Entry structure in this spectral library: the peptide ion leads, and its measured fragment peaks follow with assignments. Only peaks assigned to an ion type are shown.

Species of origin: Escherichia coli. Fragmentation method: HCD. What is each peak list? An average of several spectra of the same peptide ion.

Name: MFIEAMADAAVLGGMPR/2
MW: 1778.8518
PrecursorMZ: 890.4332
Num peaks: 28
120.081 23 immonium F
175.119 18 y_1
215.139 11 internal-IE-CO
233.165 15 internal-FI-CO
243.134 23 internal-IE
251.122 85 a_2
255.145 22 y_2-NH3
261.161 14 internal-FI
272.172 34 y_2
279.116 100 b_2
314.171 25 internal-IEA
332.126 16 internal-EAM
390.204 12 internal-FIE
392.202 19 b_3
460.237 11 y_4
461.241 17 internal-FIEA
517.257 52 y_5
592.282 12 b_5
630.342 47 y_6
729.410 31 y_7
800.445 37 y_8
871.483 74 y_9
986.510 73 y_10
1057.547 99 y_11
1188.589 72 y_12
1259.622 56 y_13
1388.667 44 y_14
1501.756 12 y_15
Conf.: high

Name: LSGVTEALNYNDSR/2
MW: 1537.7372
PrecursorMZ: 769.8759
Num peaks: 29
129.102 34 internal-GV-CO
136.076 18 immonium Y
157.097 4 internal-GV
158.092 4 y_1-NH3
173.128 24 a_2
175.119 22 y_1
183.113 15 b_2-H2O
201.123 45 b_2
213.086 5 internal-TE-H2O
226.118 10 internal-SGV-H2O
231.097 15 internal-TE
240.134 70 b_3-H2O
244.129 10 internal-SGV
258.145 38 b_3
262.151 61 y_2
302.134 11 internal-TEA
329.218 47 a_4
345.177 6 internal-SGVT
357.213 9 b_4
377.178 6 y_3
491.220 13 y_4
654.283 25 y_5
658.339 5 b_7
751.299 6 y_6-NH3
881.411 56 y_7
952.448 64 y_8
1081.491 47 y_9
1182.538 100 y_10
1338.625 12 y_12
Conf.: high

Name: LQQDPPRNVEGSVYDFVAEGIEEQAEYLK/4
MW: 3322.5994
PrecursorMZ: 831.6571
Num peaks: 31
242.151 57 b_2
243.134 28 internal-IE
244.094 23 internal-QD
244.130 83 internal-GSV
260.198 29 y_2
263.139 21 internal-VY
279.099 19 internal-YD
357.177 19 internal-VAEG
370.211 13 b_3
423.261 31 y_3
485.236 36 b_4
552.305 24 y_4
623.340 31 y_5
652.325 32 b_12-H2O++
661.332 22 b_12++
693.362 18 internal-PPRNVE
701.858 29 b_13-H2O++
702.357 31 b_13-NH3++
710.864 22 b_13++
751.399 26 y_6
835.454 60 b_7
849.910 77 b_15++
880.444 47 y_7
923.445 45 b_16++
1009.487 100 y_8
1122.571 28 y_9
1177.608 22 b_10
1179.596 78 y_10
1308.630 31 y_11
1379.670 38 y_12
1420.741 22 b_13
Conf.: high

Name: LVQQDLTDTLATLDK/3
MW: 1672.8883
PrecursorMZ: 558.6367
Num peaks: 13
129.102 30 y_1-H2O
147.113 35 y_1
185.165 83 a_2
213.160 35 b_2
262.139 64 y_2
341.218 27 b_3
375.223 31 y_3
476.274 44 y_4
547.308 100 y_5
584.304 38 b_5
660.392 42 y_6
761.439 26 y_7
876.467 28 y_8
Conf.: high

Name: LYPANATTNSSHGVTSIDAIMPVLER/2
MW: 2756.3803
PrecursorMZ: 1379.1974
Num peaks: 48
249.160 6 a_2
277.154 6 b_2
283.140 10 internal-PAN
304.161 6 y_2
354.177 9 internal-PANA
417.246 9 y_3
455.225 4 internal-PANAT
596.341 4 y_5-NH3
613.368 54 y_5
630.325 5 b_6
744.407 39 y_6
857.494 8 y_7
928.529 52 y_8
1014.015 5 y_19++
1043.555 20 y_9
1064.540 8 y_20++
1100.058 7 y_21++
1156.646 7 y_10
1157.077 9 y_22++
1229.592 4 a_12
1232.618 22 y_24-NH3++
1239.578 6 b_12-H2O
1241.129 100 y_24++
1243.671 14 y_11
1257.586 13 b_12
1314.617 8 b_13
1322.662 8 y_25++
1344.717 32 y_12
1370.197 13 precursor-H2O++
1370.691 38 precursor-NH3++
1385.675 4 a_14
1413.676 13 b_14
1443.788 9 y_13
1500.809 42 y_14
1514.723 4 b_15
1637.867 22 y_15
1714.841 4 b_17
1724.898 15 y_16
1811.931 14 y_17
1829.868 15 b_18
1900.909 5 b_19
1925.982 12 y_18
2013.998 11 b_20
2027.034 12 y_19
2128.067 12 y_20
2145.035 12 b_21
2199.107 4 y_21
2313.155 4 y_22
Conf.: high